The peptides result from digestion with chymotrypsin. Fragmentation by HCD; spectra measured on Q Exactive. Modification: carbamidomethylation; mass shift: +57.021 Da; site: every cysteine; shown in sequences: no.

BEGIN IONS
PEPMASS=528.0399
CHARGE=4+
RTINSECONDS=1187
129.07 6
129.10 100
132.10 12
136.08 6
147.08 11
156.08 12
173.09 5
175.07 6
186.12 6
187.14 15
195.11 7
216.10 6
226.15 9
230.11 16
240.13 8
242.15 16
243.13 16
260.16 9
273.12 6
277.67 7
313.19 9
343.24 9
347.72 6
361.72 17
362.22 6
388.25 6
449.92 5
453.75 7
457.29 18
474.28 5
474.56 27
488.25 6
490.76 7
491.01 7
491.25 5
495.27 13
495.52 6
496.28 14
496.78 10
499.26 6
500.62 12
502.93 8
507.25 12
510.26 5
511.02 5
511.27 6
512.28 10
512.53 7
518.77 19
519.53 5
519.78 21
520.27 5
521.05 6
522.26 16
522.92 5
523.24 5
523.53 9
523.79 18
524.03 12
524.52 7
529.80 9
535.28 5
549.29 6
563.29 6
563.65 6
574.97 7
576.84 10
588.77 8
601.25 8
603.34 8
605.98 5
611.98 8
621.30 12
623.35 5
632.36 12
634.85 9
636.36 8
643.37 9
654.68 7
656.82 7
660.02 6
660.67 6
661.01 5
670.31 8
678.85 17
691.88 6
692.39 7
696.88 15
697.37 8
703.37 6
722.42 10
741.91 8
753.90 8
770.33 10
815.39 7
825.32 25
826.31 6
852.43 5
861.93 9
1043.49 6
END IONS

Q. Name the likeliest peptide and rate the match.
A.
1. ATRKPPAPKSTQENNTKQL, secure

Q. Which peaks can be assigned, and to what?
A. y1 132.10; b2 173.09; y2-H2O 242.15; y2-NH3 243.13; y2 260.16; b5++ 277.67; b7++ 361.72; y3 388.25; b4 457.29; b9++ 474.28; b14+++ 502.93; precursor-H2O++++ 523.53; precursor-NH3++++ 523.79; precursor-NH3++++ isotope 524.03; y5 603.34; b12-H2O++ 623.35; b12++ 632.36; b18+++ 660.02; b13++ 696.88; b7 722.42; b14++ 753.90; b16-H2O++ 852.43

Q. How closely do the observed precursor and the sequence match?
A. theoretical_mz=528.0407; error=-1.6 ppm.

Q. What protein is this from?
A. Nucleolysin TIAR (TIAL1, Q01085), residues 173 to 191.

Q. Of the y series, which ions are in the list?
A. y1, y2, y3 and y5.